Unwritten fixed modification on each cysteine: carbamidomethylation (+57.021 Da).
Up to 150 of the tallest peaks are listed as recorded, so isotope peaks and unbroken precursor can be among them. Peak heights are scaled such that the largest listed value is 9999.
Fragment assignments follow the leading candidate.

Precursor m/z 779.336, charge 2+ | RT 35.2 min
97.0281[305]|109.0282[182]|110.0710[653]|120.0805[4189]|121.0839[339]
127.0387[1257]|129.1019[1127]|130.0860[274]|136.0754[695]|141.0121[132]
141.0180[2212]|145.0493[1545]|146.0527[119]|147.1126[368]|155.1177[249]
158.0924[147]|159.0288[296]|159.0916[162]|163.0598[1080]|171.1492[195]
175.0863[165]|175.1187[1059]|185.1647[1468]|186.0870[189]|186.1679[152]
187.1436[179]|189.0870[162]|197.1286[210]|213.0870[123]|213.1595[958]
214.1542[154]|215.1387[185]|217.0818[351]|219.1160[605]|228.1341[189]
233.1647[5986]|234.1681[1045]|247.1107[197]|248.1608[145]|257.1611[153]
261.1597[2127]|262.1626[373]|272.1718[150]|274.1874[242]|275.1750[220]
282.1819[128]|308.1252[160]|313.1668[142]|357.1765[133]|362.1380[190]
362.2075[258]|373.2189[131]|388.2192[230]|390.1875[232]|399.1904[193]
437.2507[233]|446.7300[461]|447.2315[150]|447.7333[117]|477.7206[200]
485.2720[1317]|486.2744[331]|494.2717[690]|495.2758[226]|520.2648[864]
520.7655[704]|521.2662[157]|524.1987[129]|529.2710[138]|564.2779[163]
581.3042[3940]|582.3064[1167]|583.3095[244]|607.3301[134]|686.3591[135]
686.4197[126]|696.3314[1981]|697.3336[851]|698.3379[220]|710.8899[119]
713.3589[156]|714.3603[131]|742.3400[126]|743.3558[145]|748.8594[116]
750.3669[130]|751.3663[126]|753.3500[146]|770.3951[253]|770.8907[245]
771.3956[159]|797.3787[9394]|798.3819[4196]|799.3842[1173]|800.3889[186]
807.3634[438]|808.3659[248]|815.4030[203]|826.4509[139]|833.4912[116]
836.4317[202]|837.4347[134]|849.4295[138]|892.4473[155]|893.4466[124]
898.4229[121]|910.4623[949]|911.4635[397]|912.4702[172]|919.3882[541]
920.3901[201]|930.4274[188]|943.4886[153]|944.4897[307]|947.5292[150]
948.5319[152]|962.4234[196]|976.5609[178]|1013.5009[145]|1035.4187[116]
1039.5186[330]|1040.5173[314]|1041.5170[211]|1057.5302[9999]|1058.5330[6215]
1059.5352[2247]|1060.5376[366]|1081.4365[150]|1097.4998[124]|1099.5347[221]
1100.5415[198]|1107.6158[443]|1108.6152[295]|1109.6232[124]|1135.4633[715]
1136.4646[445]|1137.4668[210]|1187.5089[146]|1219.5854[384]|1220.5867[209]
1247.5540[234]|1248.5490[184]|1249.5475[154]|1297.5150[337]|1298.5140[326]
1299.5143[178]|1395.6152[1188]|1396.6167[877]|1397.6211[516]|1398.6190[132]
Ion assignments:
  175.1187 y1 +R
  564.2779 y4 +IM(+15.99)E
  247.1107 b2 +M(+15.99)V
  362.1380 b3 +D
  158.0924 y1-NH3
  686.3591 y5-CH4SO
  815.4030 y6-CH4SO
  930.4274 y7-CH4SO
  1247.5540 y10-CH4SO
  219.1160 a2
  159.0916 imm W
  1248.5490 y10-CH4SO M+1
  1249.5475 y10-CH4SO M+2
Proposed sequence: M(+15.99)VDTTDEWIM(+15.99)ER (prob. 0.80)

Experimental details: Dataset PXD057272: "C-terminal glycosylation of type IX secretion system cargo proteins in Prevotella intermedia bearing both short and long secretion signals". This sample is of Prevotella intermedia ATCC 25611 = DSM 20706 origin. Sample conditions: strain: ATCC 25611; medium: brain-heart infusion and tryptic soy broth with hemin, vitamin K and cysteine; time: 24 h growth. Digestion of the proteins employed trypsin. Spectra were acquired on Orbitrap Fusion Lumos.